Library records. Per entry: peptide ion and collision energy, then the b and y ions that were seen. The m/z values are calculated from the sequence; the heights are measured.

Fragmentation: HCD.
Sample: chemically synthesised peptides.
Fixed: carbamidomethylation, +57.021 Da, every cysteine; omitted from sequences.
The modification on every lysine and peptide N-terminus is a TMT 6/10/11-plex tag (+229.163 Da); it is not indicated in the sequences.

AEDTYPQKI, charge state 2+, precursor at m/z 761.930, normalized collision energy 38
(301.21,1899) <b1>
(430.25,1899) <b2>
(489.36,2099) <y2>
(545.28,7499) <b3>
(617.42,600) <y3>
(646.32,3999) <b4>
(696.38,2199) <b8^2>
(714.47,9999) <y4>
(809.39,5097) <b5>
(877.53,1500) <y5>
(978.58,1999) <y6>
(1034.50,900) <b7>
(1093.61,800) <y7>
(1222.65,500) <y8>

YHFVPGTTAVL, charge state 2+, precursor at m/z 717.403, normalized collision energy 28
(231.17,800) <y2>
(393.23,100) <b1>
(437.24,200) <b5^2>
(465.76,300) <b6^2>
(516.28,700) <b7^2>
(530.29,400) <b2>
(566.80,2099) <b8^2>
(602.32,5097) <b9^2>
(658.38,2300) <y7>
(677.36,1700) <b3>
(757.45,100) <y8>
(776.43,9999) <b4>
(930.50,200) <b6>
(1031.55,200) <b7>
(1132.60,100) <b8>
(1203.64,600) <b9>

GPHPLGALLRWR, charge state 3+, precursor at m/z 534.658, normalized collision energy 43
(175.12,3100) <y1>
(261.16,2600) <b3^2>
(287.19,8900) <b1>
(309.68,300) <b4^2>
(361.20,1500) <y2>
(372.24,100) <y5^2>
(384.24,3701) <b2>
(394.73,1000) <b6^2>
(430.25,600) <b7^2>
(436.27,300) <y7^2>
(492.81,400) <y8^2>
(517.30,200) <y3>
(521.30,9999) <b3>
(541.34,1700) <y9^2>
(621.39,100) <b10^2>
(630.38,400) <y4>
(658.39,400) <y11^2>
(714.43,400) <b11^2>
(731.44,200) <b5>
(743.47,200) <y5>
(788.46,200) <b6>
(814.50,200) <y6>
(859.50,200) <b7>
(871.53,1200) <y7>
(984.61,500) <y8>
(1081.66,1300) <y9>
(1218.72,100) <y10>

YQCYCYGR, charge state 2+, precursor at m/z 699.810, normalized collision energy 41
(175.12,8798) <y1>
(232.14,1700) <y2>
(393.23,6098) <b1>
(395.20,1999) <y3>
(521.29,7797) <b2>
(555.23,1899) <y4>
(681.32,9999) <b3>
(718.30,1800) <y5>
(844.39,4399) <b4>
(878.33,2600) <y6>
(1004.42,2500) <b5>
(1006.39,3601) <y7>

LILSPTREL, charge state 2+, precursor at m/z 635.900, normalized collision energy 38
(132.10,500) <y1>
(261.14,200) <y2>
(343.25,9999) <b1>
(417.25,500) <y3>
(456.34,5600) <b2>
(505.83,3701) <b7^2>
(518.29,100) <y4>
(569.42,4299) <b3>
(570.35,1500) <b8^2>
(615.35,1600) <y5>
(656.45,6098) <b4>
(702.38,2199) <y6>
(815.46,2900) <y7>
(854.55,700) <b6>
(928.55,3300) <y8>

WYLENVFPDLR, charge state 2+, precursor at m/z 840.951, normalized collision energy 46
(175.12,5297) <y1>
(288.20,9999) <y2>
(403.23,100) <y3>
(416.25,3501) <b1>
(500.28,400) <y4>
(579.31,3000) <b2>
(647.35,200) <y5>
(692.40,1500) <b3>
(821.44,1999) <b4>
(860.46,200) <y7>
(935.48,1600) <b5>
(989.51,100) <y8>
(1034.55,100) <b6>
(1265.65,100) <y10>

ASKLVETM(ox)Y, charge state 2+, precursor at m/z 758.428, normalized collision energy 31
(182.08,200) <y1>
(301.21,1200) <b1>
(329.12,900) <y2>
(388.24,400) <b2>
(429.79,2400) <b4^2>
(430.16,700) <y3>
(479.33,5400) <b5^2>
(543.85,9901) <b6^2>
(559.21,100) <y4>
(594.37,9999) <b7^2>
(667.89,4899) <b8^2>
(745.50,800) <b3>
(858.58,1100) <b4>
(957.65,1500) <b5>
(1086.69,1899) <b6>
(1128.62,100) <y7>
(1187.74,600) <b7>
(1215.65,400) <y8>

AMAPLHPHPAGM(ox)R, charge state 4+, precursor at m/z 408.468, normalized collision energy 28
(175.12,800) <y1>
(274.14,9999) <y5^2>
(301.21,2500) <b1>
(306.82,700) <y8^3>
(342.67,900) <y6^2>
(362.20,600) <b8^3>
(376.86,1700) <y10^3>
(379.18,2099) <y3>
(391.19,2600) <y7^2>
(394.55,100) <b9^3>
(400.54,100) <y11^3>
(418.23,300) <b10^3>
(425.74,3100) <b6^2>
(432.25,5400) <b2>
(437.24,100) <b11^3>
(450.21,2500) <y4>
(459.72,2099) <y8^2>
(474.27,600) <b7^2>
(503.28,9198) <b3>
(516.26,700) <y9^2>
(542.80,4699) <b8^2>
(547.27,3401) <y5>
(564.79,1800) <y10^2>
(684.32,500) <y6>
(713.42,2800) <b5>
(781.38,1300) <y7>
(850.48,1400) <b6>

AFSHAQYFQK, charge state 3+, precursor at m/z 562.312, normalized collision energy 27
(252.67,200) <y2^2>
(326.21,300) <y3^2>
(336.69,3899) <b4^2>
(372.21,3601) <b5^2>
(376.28,2300) <y1>
(407.74,300) <y4^2>
(436.23,9999) <b6^2>
(448.28,200) <b2>
(471.77,200) <y5^2>
(504.33,3798) <y2>
(507.28,200) <y6^2>
(517.77,4799) <b7^2>
(535.31,1100) <b3>
(575.81,100) <y7^2>
(591.30,1200) <b8^2>
(651.40,4299) <y3>
(655.33,500) <b9^2>
(672.37,1300) <b4>
(743.40,1300) <b5>
(814.47,3000) <y4>
(871.46,300) <b6>
(942.52,700) <y5>
(1013.56,300) <y6>